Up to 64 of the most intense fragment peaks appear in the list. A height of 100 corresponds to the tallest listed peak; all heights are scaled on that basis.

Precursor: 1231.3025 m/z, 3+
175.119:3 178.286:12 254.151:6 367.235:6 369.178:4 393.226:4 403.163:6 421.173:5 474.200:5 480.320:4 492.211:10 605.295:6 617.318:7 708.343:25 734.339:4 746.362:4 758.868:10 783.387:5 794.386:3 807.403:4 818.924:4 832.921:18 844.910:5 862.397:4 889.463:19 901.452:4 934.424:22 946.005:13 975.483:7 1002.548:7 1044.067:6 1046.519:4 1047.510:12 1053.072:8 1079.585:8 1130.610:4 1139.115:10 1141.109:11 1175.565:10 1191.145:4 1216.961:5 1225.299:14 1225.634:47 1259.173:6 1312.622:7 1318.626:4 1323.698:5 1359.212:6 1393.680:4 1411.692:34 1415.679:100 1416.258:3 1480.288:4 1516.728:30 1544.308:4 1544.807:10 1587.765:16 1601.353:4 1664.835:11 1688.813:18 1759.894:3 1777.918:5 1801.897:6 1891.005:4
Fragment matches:
175.119,y1
393.226,y3
617.318,y5
746.362,y6
934.424,y8
1047.510,y9
1318.626,y11
1415.679,y12
708.343,y12 2+
1516.728,y13
758.868,y13 2+
1587.765,y14
794.386,y14 2+
1688.813,y15
844.910,y15 2+
1801.897,y16
901.452,y16 2+
1141.109,y21 2+
1323.698,y24 2+
1359.212,y25 2+
1544.308,y28 2+
421.173,b3
492.211,b4
605.295,b5
734.339,b6
862.397,b7
975.483,b8
1046.519,b9
1175.565,b10
1312.622,b11
1411.692,b12
783.387,b14 2+
1664.835,b15
832.921,b15 2+
1777.918,b16
889.463,b16 2+
1891.005,b17
946.005,b17 2+
1002.548,b18 2+
1053.072,b19 2+
1139.115,b21 2+
1259.173,b23 2+
403.163,b3-H2O
474.200,b4-H2O
1393.680,b12-H2O
1759.894,b16-H2O
1044.067,b19-H2O 2+
1079.585,b20-H2O 2+
1130.610,b21-NH3 2+
1225.299,prec-H2O 3+
1225.634,prec-NH3 3+
254.151,int(VPG)
367.235,int(PGVL)
369.178,int(PE(+14.02)Q)
480.320,int(PGVLL)
1544.807,y28 2+ 13C
Likeliest peptide: EYQAIEQLAEHVPGVLLLTATPE(+14.02)QLGMESHFAR
Confidence: high
Mods: methylation on E23; Precursor mass error: +3.8 ppm; Intensity explained: 94%; Backbone bonds with an ion: 26 of 32; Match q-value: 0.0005; Protein: RNA polymerase-associated protein RapA (rapA, P60241); Order taken from the database: E1-Q3, P13-G14, G26-M27, S29-H30, F31-A32

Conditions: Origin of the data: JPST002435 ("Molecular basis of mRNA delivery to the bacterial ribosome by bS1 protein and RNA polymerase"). Species: Escherichia coli. The sample: fraction: peptide SEC fraction 5. Peptides were generated by digestion with trypsin. Instrument and fragmentation method: Orbitrap Fusion Lumos, HCD.